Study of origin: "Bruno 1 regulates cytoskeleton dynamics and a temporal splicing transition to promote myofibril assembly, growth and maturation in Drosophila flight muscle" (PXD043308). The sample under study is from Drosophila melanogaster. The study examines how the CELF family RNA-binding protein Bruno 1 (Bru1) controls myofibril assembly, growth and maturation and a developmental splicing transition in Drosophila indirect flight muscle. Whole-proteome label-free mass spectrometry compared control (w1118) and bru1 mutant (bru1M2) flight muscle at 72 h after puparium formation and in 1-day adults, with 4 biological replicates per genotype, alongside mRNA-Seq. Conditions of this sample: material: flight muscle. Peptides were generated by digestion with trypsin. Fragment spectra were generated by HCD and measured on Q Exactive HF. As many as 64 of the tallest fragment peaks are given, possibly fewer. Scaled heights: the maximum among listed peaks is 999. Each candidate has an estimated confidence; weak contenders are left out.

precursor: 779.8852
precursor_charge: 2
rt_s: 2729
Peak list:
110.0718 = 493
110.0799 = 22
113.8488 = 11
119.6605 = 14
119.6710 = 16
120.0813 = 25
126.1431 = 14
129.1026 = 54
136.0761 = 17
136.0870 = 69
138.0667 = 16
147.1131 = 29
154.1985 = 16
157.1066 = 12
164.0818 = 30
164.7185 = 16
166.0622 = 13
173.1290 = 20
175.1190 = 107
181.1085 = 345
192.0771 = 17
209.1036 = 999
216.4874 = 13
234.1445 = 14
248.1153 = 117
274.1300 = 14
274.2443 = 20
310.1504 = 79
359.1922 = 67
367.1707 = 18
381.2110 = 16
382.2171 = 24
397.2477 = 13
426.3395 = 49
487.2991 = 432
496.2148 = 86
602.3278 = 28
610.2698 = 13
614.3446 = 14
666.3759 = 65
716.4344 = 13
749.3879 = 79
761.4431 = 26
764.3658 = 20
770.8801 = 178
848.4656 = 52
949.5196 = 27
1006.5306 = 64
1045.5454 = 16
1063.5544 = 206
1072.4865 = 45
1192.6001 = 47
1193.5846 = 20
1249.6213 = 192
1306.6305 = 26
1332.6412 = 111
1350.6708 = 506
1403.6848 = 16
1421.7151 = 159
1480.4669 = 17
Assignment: HATGEGGTVFDAGLAR
ID confidence: very high, 99%
PTMs: none; Elemental formula: C66H103N21O23; Monoisotopic mass: 1557.7536 Da; Mass error: +1.5 ppm; Matched intensity: 82%; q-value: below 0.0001; Protein match: NADH dehydrogenase [ubiquinone] 1 beta subcomplex subunit 4 (ND-B15, Q6IDF5); Organism: Drosophila melanogaster; Order not shown by the fragments: A12-A15
What each peak is: H immonium = 110.0718 | F immonium = 120.0813 | y1 = 175.1190 | a2 = 181.1085 | b2 = 209.1036 | b3 = 310.1504 | b4 = 367.1707 | y5 = 487.2991 | b5 = 496.2148 | y6 = 602.3278 | b7 = 610.2698 | y7 = 749.3879 | precursor-H2O^2 = 770.8801 | y8 = 848.4656 | y9 = 949.5196 | y10 = 1006.5306 | y11-H2O = 1045.5454 | y11 = 1063.5544 | b11 = 1072.4865 | y12 = 1192.6001 | y13 = 1249.6213 | y14-H2O = 1332.6412 | y14 = 1350.6708 | y15-H2O = 1403.6848 | y15 = 1421.7151